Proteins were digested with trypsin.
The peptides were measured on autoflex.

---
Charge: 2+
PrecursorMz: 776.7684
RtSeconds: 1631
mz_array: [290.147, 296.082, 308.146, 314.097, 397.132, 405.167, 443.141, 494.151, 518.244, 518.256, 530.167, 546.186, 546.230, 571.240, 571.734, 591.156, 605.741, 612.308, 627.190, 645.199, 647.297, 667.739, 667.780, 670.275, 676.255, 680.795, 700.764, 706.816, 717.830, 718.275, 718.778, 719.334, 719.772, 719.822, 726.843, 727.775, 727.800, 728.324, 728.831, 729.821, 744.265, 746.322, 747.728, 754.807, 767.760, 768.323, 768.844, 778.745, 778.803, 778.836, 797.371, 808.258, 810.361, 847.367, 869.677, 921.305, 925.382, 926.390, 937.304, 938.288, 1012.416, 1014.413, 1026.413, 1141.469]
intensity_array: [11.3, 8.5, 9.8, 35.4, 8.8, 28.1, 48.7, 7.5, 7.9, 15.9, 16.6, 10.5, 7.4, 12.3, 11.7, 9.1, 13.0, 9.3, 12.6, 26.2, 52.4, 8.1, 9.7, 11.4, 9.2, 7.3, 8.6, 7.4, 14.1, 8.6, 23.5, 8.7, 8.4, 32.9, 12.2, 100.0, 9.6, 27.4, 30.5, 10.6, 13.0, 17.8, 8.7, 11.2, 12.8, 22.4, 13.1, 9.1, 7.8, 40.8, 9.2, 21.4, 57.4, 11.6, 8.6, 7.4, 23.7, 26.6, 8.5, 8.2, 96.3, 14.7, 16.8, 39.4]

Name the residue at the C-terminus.
It is arginine (R).

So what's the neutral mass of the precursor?
The value is 1551.522 Da, the product of (m/z − 1.00728) and 2.

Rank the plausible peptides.
S[Phospho]DEESDYEIDDR
Confidence in the match: 0.99
Other contenders: n/a

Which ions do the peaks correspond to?
* 290.147 = y_2
* 314.097 = b_3-H3PO4
* 405.167 = y_3
* 443.141 = b_4-H3PO4
* 518.256 = y_4
* 530.167 = b_5-H3PO4
* 571.240 = y_9++
* 645.199 = b_6-H3PO4
* 647.297 = y_5
* 727.775 = precursor-H3PO4++
* 767.760 = precursor-H2O++
* 808.258 = b_7-H3PO4
* 810.361 = y_6
* 925.382 = y_7
* 926.390 = y_7 isotope
* 937.304 = b_8-H3PO4
* 1012.416 = y_8
* 1141.469 = y_9

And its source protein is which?
La-related protein 1 (LARP1, Q6PKG0), residues 627 to 638.